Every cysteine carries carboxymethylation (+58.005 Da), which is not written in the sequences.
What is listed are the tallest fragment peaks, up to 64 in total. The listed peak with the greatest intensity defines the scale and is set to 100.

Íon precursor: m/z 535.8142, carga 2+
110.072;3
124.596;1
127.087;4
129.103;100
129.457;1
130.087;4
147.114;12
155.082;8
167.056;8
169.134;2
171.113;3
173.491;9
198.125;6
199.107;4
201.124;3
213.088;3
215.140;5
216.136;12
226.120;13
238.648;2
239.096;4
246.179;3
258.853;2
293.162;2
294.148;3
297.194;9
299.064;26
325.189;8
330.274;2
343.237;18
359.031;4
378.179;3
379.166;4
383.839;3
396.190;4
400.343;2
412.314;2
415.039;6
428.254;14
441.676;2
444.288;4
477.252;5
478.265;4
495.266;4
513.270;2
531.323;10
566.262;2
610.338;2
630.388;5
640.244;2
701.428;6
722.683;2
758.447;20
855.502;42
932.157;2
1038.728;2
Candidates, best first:
1) SKPGAVSTPVK (0.99)
Chemical formula: C47H83N13O15
Precursor mass error: +0.6 ppm
Intensity explained: 64%
Backbone bonds with an ion: 9 of 10
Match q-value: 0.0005
Organism: Homo sapiens
Order taken from the database: S1-K2
Peak annotations: y1-H2O at 129.103; y1-NH3 at 130.087; y1 at 147.114; b2-H2O at 198.125; b2-NH3 at 199.107; b2 at 216.136; PGA internal at 226.120; y2 at 246.179; PGAV internal at 325.189; y3 at 343.237; y9 2+ at 428.254; y4 at 444.288; PGAVST internal at 513.270; y5 at 531.323; y6 at 630.388; y7 at 701.428; y8 at 758.447; y9 at 855.502

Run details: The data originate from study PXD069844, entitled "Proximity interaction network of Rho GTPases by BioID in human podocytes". Species of origin: Homo sapiens. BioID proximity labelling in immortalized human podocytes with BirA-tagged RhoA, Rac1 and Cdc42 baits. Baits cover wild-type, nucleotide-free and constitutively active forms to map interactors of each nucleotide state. Recorded for this sample: material: immortalized podocytes, streptavidin pulldown; treatment: BioID bait Cdc42; genotype: nucleotide-free mutant. enzyme=trypsin. Acquired on Orbitrap Fusion.